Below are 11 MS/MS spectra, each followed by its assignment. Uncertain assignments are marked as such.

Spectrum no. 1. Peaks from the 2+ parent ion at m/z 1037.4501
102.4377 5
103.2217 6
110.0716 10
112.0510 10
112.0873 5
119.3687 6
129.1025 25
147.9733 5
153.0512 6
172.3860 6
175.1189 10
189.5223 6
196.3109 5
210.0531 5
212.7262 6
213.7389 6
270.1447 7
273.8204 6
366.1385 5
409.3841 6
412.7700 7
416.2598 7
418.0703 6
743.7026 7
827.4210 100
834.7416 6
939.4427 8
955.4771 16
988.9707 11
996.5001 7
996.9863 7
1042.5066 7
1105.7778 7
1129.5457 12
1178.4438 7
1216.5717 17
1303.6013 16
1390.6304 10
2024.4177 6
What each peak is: 112.0873: imm R-NH3 | 175.1189: y1 | 270.1447: b3-H3PO4 | 416.2598: y4 | 827.4210: y8 | 955.4771: y10 | 1042.5066: y11 | 1129.5457: y12 | 1216.5717: y13 | 1303.6013: y14 | 1390.6304: y15
Interpretation: SLS(ph)TTNSSSSSGAPGPC(cam)GLAR
Match confidence: 35%
Also possible: S(ph)LSTTNSSSSSGAPGPC(cam)GLAR - 30%; SLST(ph)TNSSSSSGAPGPC(cam)GLAR - 15%; SLSTT(ph)NSSSSSGAPGPC(cam)GLAR - 15%
These differ only in where the modification sits.
Protein match: Myocardin-related transcription factor A (MRTFA, Q969V6) | Taxon: Homo sapiens

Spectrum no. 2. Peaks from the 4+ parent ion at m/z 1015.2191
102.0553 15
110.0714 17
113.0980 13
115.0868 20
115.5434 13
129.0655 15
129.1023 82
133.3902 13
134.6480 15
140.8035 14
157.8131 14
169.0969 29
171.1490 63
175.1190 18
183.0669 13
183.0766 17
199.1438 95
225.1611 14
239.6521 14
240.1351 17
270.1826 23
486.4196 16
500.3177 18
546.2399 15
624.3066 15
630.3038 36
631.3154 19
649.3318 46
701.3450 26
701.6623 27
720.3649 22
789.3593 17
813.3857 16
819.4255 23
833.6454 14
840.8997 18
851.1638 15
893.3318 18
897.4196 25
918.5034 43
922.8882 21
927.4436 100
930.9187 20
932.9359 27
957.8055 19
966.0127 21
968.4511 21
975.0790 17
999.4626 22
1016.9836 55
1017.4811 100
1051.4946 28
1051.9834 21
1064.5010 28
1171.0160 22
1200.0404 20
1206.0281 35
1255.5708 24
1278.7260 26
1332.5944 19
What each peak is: no assignments
Interpretation: no peptide assigned

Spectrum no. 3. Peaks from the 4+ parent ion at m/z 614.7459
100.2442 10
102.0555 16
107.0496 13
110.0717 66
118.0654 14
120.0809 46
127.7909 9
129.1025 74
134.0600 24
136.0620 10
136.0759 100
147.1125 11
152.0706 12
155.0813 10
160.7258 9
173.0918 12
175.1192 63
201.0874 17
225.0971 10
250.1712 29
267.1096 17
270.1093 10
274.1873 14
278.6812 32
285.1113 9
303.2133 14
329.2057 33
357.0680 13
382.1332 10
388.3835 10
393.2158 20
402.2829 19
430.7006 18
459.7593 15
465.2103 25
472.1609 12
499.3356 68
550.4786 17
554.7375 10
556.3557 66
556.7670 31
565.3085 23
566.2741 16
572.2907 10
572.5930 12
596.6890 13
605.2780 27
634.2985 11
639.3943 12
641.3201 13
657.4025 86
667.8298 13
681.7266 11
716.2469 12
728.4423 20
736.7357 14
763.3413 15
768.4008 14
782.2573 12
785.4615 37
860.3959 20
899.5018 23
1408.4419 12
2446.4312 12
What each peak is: no assignments
Interpretation: unknown

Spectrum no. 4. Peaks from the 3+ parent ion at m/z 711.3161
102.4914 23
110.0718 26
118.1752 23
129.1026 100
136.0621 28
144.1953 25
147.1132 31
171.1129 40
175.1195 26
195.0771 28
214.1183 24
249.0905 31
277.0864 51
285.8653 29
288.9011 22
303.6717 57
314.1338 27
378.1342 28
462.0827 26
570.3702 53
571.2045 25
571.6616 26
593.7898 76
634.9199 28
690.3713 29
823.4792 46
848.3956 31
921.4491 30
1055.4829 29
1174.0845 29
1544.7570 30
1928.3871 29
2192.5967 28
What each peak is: no assignments
Interpretation: no reliable match

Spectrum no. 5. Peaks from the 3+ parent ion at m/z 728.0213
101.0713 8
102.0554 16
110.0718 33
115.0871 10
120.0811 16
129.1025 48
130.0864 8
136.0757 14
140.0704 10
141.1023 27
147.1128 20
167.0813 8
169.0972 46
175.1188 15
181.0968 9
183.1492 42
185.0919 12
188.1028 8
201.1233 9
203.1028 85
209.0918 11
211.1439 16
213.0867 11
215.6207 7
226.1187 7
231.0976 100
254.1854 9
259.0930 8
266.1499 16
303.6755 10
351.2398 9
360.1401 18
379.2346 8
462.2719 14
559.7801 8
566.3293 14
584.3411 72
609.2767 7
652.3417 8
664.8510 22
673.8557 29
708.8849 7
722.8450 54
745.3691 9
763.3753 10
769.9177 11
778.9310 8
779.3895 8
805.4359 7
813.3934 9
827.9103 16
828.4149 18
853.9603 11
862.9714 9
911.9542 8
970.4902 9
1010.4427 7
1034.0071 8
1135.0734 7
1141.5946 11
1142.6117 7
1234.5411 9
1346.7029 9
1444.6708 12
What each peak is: no assignments
Interpretation: none found

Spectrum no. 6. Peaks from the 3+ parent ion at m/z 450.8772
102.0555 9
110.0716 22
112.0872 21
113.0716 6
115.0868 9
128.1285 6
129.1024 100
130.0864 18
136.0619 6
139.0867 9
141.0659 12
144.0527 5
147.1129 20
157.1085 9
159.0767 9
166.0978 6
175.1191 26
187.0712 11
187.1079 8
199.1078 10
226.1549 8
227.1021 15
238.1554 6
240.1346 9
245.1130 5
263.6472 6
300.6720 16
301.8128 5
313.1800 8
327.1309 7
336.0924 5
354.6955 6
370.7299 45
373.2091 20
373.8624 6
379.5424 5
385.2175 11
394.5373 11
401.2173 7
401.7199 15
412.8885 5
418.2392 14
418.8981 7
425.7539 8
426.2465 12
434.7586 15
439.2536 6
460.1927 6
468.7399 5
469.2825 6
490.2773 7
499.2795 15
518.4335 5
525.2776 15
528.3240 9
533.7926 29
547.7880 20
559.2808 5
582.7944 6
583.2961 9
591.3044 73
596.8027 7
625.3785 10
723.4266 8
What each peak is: 102.0555: imm E | 112.0872: imm R-NH3 | 157.1085: y1-H2O | 159.0767: a2 | 175.1191: y1 | 187.0712: b2 | 370.7299: y6 2+ | 425.7539: y7-H2O 2+ | 426.2465: y7-NH3 2+ | 434.7586: y7 2+ | 469.2825: internal-PSKR | 490.2773: y8-H2O 2+ | 499.2795: y8 2+ | 533.7926: y9-H3PO4 2+ | 591.3044: y10-H3PO4 2+ | 723.4266: y6-NH3
Interpretation: ADS(ph)EQPSKRPR
Match confidence: 99%
PTMs: phosphorylation on S3 | Intensity explained: 36% | Protein match: Deoxynucleoside triphosphate triphosphohydrolase SAMHD1 (SAMHD1, Q9Y3Z3) | Taxon: Homo sapiens

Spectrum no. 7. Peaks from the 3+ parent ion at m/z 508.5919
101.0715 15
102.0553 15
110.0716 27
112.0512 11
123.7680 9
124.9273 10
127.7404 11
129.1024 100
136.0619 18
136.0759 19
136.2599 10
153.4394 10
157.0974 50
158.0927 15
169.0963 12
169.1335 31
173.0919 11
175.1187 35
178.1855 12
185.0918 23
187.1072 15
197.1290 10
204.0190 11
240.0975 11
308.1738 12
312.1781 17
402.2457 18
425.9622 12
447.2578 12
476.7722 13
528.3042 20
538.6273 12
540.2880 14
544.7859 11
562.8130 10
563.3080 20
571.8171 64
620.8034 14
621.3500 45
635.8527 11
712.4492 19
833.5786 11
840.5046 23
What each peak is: 101.0715: imm Q | 157.0974: a2 | 158.0927: y1-NH3 | 175.1187: y1 | 185.0918: b2 | 402.2457: y3 | 528.3042: y9-H3PO4 2+ | 571.8171: y10-H3PO4 2+ | 620.8034: y10 2+ | 621.3500: y11-H3PO4 2+ | 712.4492: y6-H3PO4 | 840.5046: y7-H3PO4
Interpretation: SPVSSQQS(ph)LKNLR
Match confidence: 98%
PTMs: phosphorylation on S8 | Intensity explained: 40% | Protein match: GRIP and coiled-coil domain-containing protein 2 (GCC2, Q8IWJ2) | Taxon: Homo sapiens

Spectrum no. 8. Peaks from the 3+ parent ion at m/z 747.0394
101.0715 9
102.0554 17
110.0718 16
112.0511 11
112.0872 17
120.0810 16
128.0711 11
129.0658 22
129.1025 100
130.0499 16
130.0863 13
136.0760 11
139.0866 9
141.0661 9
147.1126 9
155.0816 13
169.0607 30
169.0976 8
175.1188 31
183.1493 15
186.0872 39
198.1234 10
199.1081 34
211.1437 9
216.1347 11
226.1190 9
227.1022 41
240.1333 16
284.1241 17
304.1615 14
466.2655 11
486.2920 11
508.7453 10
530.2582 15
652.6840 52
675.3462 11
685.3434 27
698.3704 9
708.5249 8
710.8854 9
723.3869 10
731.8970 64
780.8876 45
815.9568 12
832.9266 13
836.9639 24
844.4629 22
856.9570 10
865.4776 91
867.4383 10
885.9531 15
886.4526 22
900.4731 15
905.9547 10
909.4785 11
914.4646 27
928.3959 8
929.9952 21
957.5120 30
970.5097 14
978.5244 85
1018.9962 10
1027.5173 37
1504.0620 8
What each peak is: no assignments
Interpretation: not identified

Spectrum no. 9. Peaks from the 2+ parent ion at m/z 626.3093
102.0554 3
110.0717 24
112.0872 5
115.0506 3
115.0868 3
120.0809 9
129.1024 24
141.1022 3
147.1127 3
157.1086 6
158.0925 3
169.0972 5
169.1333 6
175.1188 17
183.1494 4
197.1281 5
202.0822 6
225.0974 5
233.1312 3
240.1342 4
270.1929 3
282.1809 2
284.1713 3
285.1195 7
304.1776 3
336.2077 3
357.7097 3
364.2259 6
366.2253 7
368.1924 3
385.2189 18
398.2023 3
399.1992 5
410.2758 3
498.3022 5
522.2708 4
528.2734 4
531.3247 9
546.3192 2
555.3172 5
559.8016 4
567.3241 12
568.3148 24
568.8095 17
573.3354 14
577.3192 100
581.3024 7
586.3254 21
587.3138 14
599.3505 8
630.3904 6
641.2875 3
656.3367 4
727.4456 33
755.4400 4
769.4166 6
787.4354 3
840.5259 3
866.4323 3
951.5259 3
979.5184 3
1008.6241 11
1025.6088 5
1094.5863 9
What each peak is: no assignments
Interpretation: no confident match

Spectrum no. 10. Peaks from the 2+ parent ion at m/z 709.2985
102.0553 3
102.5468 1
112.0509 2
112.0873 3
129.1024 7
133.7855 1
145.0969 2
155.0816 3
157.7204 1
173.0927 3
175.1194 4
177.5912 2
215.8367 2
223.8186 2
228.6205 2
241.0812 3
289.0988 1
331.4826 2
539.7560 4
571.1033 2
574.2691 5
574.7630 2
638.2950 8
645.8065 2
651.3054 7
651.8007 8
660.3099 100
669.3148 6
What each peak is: no assignments
Interpretation: no peptide assigned

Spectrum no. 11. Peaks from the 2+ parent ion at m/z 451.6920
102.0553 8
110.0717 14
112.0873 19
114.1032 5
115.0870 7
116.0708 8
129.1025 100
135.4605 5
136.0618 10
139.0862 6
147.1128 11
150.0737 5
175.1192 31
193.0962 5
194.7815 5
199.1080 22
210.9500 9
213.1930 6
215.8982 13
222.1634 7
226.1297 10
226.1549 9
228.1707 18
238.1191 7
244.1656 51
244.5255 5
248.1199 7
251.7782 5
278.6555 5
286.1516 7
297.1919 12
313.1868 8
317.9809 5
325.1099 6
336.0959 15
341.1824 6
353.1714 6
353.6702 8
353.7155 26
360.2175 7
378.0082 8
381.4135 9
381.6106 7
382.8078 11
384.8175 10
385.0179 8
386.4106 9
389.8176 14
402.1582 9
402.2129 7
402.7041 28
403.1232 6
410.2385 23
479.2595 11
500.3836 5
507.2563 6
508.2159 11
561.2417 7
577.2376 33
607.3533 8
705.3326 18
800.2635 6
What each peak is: 129.1025: y1-H2O | 147.1128: y1 | 226.1549: y2-H2O | 228.1707: b2 | 244.1656: y2 | 297.1919: b3-H3PO4 | 313.1868: y3-H3PO4 | 353.1714: y6-H3PO4 2+ | 402.1582: y6 2+ | 402.7041: precursor-H3PO4 2+ | 410.2385: y4-H3PO4 | 508.2159: y4 | 561.2417: b5-H3PO4 | 577.2376: y5-H3PO4 | 705.3326: y6-H3PO4
Interpretation: VKS(ph)PS(ph)PK
Match confidence: 99%
PTMs: phosphorylation on S3 and phosphorylation on S5 | Intensity explained: 44% | Protein match: U2 snRNP-associated SURP motif-containing protein (U2SURP, O15042) | Taxon: Homo sapiens

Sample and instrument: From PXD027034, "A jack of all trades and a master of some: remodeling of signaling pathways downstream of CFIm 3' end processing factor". Taxonomy: Homo sapiens. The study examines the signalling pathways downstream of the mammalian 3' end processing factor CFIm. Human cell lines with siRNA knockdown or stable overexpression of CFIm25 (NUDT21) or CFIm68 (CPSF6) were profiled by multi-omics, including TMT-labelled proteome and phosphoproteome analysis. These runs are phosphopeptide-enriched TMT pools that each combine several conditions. Which instrument? Q Exactive HF.